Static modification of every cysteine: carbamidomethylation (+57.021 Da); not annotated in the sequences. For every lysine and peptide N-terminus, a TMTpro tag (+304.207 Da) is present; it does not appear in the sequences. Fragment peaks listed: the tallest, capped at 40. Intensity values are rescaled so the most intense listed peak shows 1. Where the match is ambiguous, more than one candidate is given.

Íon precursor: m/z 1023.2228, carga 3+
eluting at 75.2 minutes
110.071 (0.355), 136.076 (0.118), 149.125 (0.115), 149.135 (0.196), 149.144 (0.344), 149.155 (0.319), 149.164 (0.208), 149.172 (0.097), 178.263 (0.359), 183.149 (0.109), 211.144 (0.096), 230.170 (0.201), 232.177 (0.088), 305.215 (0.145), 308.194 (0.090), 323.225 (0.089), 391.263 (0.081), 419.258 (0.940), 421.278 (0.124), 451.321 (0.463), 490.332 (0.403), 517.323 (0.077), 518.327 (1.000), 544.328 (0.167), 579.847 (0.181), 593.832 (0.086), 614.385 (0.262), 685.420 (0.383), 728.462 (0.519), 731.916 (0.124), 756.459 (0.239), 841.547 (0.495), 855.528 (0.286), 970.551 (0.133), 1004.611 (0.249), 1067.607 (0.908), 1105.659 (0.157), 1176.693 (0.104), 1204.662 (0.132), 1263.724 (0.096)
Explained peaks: 451.321 (y(1) +K), 614.385 (y(2) +Y), 685.420 (y(3) +A), 756.459 (y(4) +A), 855.528 (y(5) +V), 970.551 (y(6) +D), 1067.607 (y(7) +P), 1204.662 (y(8) +H), 419.258 (b(1) +N), 518.327 (b(2) +V), 728.462 (b(4) +PI), 841.547 (b(5) +L), 1004.611 (b(6) +Y), 1105.659 (b(7) +T), 1176.693 (b(8) +A), 1263.724 (b(9) +S), 593.832 (y(8)-H2O(2+)), 391.263 (a(1)), 490.332 (a(2)), 183.149 (internal PI-CO), 211.144 (internal PI), 110.071 (immonium H), 136.076 (immonium Y), 305.215 (cleaved tag)
Peptide matches:
- NVPILYTASQACLQHPDVAAYK (99%)
Formula: C126[13C]14H221N31[15N]4O39S | Intensity explained: 74% | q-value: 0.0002 | Protein: Catenin alpha-1 (Ctnna1, P26231) | Location: 217-238 | Residues whose order the peaks leave open: P3-I4, Q10-Q14

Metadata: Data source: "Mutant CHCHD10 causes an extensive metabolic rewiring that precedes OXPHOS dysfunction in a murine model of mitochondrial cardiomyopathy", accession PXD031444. The material is from Mus musculus. Sample details: material: heart. Peptides were generated by digestion with trypsin. Note that the data were acquired on Orbitrap Fusion Lumos with HCD fragmentation.